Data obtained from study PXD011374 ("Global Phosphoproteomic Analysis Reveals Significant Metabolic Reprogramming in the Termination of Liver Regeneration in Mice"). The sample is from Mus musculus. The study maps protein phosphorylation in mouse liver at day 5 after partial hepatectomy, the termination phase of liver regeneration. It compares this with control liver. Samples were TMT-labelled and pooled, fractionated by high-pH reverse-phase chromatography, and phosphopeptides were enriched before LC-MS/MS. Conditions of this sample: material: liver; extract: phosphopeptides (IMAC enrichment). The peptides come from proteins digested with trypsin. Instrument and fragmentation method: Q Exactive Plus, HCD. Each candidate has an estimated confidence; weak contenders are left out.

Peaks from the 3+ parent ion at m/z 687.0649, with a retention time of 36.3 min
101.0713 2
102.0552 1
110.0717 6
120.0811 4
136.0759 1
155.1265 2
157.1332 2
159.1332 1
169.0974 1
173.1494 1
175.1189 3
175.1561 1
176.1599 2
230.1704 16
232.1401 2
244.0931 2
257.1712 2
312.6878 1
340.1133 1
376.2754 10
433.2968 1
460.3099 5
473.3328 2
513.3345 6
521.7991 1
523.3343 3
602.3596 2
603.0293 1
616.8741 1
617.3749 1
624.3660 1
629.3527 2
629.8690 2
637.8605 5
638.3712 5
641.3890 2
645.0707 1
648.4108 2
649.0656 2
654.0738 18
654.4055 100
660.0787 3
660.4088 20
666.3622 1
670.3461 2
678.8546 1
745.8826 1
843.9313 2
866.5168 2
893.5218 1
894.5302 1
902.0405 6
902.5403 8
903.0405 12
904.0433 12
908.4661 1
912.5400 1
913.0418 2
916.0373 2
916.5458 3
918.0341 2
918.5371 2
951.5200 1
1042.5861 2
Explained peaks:
* 376.2754 = y(1) +K(tmt)
* 460.3099 = y(3)^2 +WK(tmt)
* 916.5458 = b(4)
* 523.3343 = y(5)-H3PO4^2
* 1042.5861 = b(6)-H3PO4
* 521.7991 = b(6)-H3PO4^2
* 654.4055 = parent-H3PO4^3
* 102.0552 = immonium E
* 230.1704 = tag ion
Sequences that fit:
* (tmt)-AK(tmt)EEGS(ph)WK(tmt)K(tmt) (0.90)
Molecular formula: C79[13C]16H156N17[15N]4O26P; Calculated monoisotopic mass: 2058.1686 Da; Precursor mass error: +2.1 ppm; Matched intensity: 45%; Bonds covered: 3 of 8; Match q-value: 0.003; From protein: Sodium/potassium-transporting ATPase subunit beta-1 (Atp1b1, P14094); Protein positions: 6-14; Residues the ladder does not order: A1-E4, G5-S6, W7-K8